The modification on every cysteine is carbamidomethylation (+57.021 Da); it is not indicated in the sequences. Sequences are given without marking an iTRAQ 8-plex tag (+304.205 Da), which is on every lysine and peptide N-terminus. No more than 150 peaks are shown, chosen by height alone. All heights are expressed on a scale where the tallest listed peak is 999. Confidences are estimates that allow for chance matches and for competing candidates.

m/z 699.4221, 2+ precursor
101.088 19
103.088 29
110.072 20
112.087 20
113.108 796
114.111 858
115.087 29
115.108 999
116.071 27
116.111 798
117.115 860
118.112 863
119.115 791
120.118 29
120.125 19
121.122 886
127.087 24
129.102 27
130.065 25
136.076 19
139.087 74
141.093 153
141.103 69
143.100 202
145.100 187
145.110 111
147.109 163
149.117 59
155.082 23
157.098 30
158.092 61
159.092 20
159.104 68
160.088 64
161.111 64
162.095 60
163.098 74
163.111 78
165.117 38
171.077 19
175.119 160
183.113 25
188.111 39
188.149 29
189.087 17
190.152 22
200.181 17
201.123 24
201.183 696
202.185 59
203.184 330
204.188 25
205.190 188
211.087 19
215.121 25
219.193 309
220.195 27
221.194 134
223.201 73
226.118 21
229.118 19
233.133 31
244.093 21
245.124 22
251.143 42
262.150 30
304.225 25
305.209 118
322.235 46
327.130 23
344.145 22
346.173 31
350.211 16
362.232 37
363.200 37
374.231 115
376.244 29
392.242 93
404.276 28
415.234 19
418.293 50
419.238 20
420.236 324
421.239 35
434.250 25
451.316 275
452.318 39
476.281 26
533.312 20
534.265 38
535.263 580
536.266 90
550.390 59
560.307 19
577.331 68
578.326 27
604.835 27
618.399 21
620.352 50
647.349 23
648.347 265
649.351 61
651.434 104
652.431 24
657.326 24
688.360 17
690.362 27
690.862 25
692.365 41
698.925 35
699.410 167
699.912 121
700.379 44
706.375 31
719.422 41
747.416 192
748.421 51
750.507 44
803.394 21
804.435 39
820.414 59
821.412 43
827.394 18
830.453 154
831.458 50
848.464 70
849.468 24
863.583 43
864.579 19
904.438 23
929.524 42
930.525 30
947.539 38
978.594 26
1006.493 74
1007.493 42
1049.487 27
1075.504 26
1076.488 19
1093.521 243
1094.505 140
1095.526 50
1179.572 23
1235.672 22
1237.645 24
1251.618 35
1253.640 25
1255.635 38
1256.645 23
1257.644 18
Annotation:
| m/z | ion |
|---|---|
| 113.108 | reporter ion |
| 114.111 | reporter ion |
| 115.108 | reporter ion |
| 116.111 | reporter ion |
| 117.115 | reporter ion |
| 118.112 | reporter ion |
| 119.115 | reporter ion |
| 120.118 | reporter ion |
| 121.122 | reporter ion |
| 305.209 | tag ion |
| 392.242 | a1 |
| 420.236 | b1 |
| 421.239 | b1 13C |
| 451.316 | y1 |
| 452.318 | y1 13C |
| 535.263 | b2 |
| 536.266 | b2 13C |
| 550.390 | y2 |
| 620.352 | a3 |
| 648.347 | b3 |
| 649.351 | b3 13C |
| 651.434 | y3 |
| 652.431 | y3 13C |
| 719.422 | a4 |
| 747.416 | b4 |
| 748.421 | b4 13C |
| 750.507 | y4 |
| 830.453 | b5-H2O |
| 831.458 | b5-H2O 13C |
| 848.464 | b5 |
| 849.468 | b5 13C |
| 863.583 | y5 |
| 864.579 | y5 13C |
| 929.524 | b6-H2O |
| 930.525 | b6-H2O 13C |
| 947.539 | b6 |
Shortlist: {"DDLVTVK": "almost certain"}
Mods: only the fixed ones | Explained intensity: 60% | Bond coverage: 6 of 6 | Protein match: Dihydrolipoyllysine-residue succinyltransferase component of 2-oxoglutarate dehydrogenase complex, mitochondrial (DLST, P36957) | Residues: 68-74 | Organism: Homo sapiens

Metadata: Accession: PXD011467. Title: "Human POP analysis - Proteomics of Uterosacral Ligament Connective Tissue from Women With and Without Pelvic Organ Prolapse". The sample was sourced from Homo sapiens. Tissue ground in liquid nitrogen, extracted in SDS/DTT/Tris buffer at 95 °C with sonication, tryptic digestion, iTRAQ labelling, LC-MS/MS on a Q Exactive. Experimental condition: material: uterosacral ligament connective tissue. Enzyme used for proteolysis: trypsin. Acquired on Q Exactive.